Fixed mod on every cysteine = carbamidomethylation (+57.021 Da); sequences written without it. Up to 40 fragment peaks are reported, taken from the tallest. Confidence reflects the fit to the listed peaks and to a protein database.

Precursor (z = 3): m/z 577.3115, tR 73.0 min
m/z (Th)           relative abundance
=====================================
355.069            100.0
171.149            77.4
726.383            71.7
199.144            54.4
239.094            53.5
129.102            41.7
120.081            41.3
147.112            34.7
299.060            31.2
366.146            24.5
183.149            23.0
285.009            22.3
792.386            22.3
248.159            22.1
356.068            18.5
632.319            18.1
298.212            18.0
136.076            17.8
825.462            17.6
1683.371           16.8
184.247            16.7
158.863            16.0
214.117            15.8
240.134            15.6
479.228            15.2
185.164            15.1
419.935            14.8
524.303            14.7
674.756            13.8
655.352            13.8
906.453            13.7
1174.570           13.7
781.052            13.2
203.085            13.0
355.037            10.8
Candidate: EKFSATQLVAMYLTK (99%)
Monoisotopic mass: 1728.9120 Da
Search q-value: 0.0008
Source protein: Uncharacterized protein (ASPBRDRAFT_671211, A0A1L9UPN0)
Organism: Aspergillus brasiliensis
Residues the ladder does not order: E1-Q7, Y12-L13
What each peak is: y1 +K = 147.112 | y2 +T = 248.159 | y4 +YL = 524.303 | y5 +M = 655.352 | y6 +A = 726.383 | y7 +V = 825.462 | b7 = 792.386 | y1-H2O = 129.102 | b2-H2O = 240.134 | int(AMY) = 366.146 | int(AMYL) = 479.228 | imm F = 120.081 | imm Y = 136.076

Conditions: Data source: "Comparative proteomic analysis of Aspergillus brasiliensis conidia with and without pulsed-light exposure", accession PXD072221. The sample was sourced from Aspergillus brasiliensis CBS 101740. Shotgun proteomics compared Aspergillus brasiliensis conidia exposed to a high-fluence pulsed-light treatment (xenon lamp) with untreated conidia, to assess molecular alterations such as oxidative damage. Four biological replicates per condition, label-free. Sample conditions: strain: CBS 101740; material: conidia; treatment: untreated control; dose: 0 J/cm2. The protein sample was treated with trypsin for digestion. The instrument used was Q Exactive HF.